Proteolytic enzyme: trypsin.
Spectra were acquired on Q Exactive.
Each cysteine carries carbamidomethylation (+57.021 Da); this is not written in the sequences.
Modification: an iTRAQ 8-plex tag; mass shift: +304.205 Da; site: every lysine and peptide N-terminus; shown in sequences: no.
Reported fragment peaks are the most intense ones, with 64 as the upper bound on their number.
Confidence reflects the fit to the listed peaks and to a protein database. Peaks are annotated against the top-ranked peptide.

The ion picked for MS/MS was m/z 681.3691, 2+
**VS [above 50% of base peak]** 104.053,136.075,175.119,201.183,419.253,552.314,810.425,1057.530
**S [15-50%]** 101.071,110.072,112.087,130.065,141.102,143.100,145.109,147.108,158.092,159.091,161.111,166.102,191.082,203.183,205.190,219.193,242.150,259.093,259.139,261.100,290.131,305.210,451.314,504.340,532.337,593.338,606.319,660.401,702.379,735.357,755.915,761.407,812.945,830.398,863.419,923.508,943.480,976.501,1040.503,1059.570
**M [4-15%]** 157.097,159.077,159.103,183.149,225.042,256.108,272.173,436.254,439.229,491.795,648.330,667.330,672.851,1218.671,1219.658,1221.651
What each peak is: 175.119 y1 | 439.229 y3 | 552.314 y4 | 667.330 y5 | 830.398 y6 | 943.480 y7 | 419.253 b1 | 532.337 b2 | 810.425 b4 | 923.508 b5 | 158.092 y1-NH3 | 259.139 y2-NH3 | 504.340 a2 | 672.851 parent-NH3²⁺ | 112.087 imm(R-NH3) | 136.075 imm(Y) | 305.210 whole tag
Candidate: NLYDLYTR (confidence 0.99)
Molecular formula: C55[13C]7H96N15[15N]O18; Monoisotopic mass: 1360.7294 Da; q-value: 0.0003